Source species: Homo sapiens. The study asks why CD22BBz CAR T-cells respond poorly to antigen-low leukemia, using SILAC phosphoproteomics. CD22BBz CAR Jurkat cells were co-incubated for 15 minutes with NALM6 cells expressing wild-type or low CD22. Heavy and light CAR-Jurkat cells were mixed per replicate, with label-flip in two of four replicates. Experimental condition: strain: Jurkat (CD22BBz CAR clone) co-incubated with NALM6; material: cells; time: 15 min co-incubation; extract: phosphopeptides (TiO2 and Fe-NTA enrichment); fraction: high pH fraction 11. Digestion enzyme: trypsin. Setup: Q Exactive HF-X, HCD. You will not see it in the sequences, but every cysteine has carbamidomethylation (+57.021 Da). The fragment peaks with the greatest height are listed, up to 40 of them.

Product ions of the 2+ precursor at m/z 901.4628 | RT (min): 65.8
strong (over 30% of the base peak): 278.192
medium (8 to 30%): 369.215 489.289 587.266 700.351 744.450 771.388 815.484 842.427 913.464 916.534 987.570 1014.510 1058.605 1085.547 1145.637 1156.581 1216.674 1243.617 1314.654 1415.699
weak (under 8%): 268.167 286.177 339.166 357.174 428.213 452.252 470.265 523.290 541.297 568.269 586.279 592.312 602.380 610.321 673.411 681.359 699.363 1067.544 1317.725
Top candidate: IATTTASAATAAAIGAT[Phospho]PR[Label:13C(6)] (prob. 99%)
Mods: phosphorylation on T17 and a heavy SILAC label on R19
Monoisotopic mass: 1800.9078 Da
Precursor mass error: +1.8 ppm
Organism: Homo sapiens
What each peak is:
  278.19 y2
  1145.64 y13-98
  1243.62 y13
  1085.55 y11
  987.57 y11-98
  1014.51 y10
  587.27 y5
  916.53 y10-98
  842.43 y8
  1156.58 y12
  913.46 y9
  1216.67 y14-98
  771.39 y7
  1058.61 y12-98
  1314.65 y14
  815.48 y9-98
  744.45 y8-98
  1415.70 y15
  489.29 y5-98
  700.35 y6
  369.22 b4-18
  1317.73 y15-98
  673.41 y7-98
  699.36 b8-18
  541.30 b6-18
  286.18 b3
  268.17 b3-18
  470.27 b5-18
  1067.54 y11-18